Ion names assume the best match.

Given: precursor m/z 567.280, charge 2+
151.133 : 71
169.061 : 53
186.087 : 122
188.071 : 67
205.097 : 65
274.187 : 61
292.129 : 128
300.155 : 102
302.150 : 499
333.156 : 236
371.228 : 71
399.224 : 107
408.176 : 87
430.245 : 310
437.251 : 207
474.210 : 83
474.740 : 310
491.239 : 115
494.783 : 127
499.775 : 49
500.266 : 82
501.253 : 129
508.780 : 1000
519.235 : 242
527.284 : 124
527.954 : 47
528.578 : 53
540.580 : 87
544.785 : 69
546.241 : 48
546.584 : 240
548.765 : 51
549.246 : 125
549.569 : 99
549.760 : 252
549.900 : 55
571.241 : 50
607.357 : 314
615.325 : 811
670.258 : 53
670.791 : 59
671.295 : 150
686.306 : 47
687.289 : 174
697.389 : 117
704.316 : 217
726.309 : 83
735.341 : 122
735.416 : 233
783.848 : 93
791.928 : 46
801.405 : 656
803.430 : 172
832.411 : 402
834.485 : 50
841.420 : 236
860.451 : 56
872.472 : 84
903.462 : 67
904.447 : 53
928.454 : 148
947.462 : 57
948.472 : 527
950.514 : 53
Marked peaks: b2-NH3+ 169.061 | b2+ 186.087 | y1+ 205.097 | y2+ 302.150 | b3+ 333.156 | y3+ 430.245 | y7++ 474.740 | a4+ 491.239 | b4+ 519.235 | y5+ 615.325 | b6-H2O+ 686.306 | b6-NH3+ 687.289 | b6+ 704.316 | y6+ 801.405 | b7+ 832.411 | y7+ 948.472
Shortlist:
1. GQFWGQKPW, almost certain
PTMs: none; Formula: C56H72N14O12; Share of listed intensity explained: 45%; Cleavages seen: 6 of 8; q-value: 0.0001; From protein: Heterogeneous nuclear ribonucleoprotein U (HNRNPU, Q00839); Species: Homo sapiens; Observed mass: 1132.545 Da; Residues whose order the peaks leave open: G1-Q2, G5-Q6
Likely co-fragmented peptide: ALDVQGIYRV, 2+, precursor 567.32. Ions: y2+ 274.187 | b3+ 300.155 | b4+ 399.224 | y3+ 437.251 | b5+ 527.284 | y5+ 607.357 | b7+ 697.389 | y6+ 735.416 | y7+ 834.485 | b8+ 860.451

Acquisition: Biological source: Homo sapiens. Recorded for this sample: material: CD34-enriched hematopoietic progenitor cells from mobilized blood; clinical group: benign (no hematological malignancy); extract: HLA class I peptides (W6/32 immunoaffinity); method: nano-LC-MS/MS, Orbitrap Fusion Lumos, CID, positive. Enzyme: none (no digestion step). Peptide fragmentation: CID.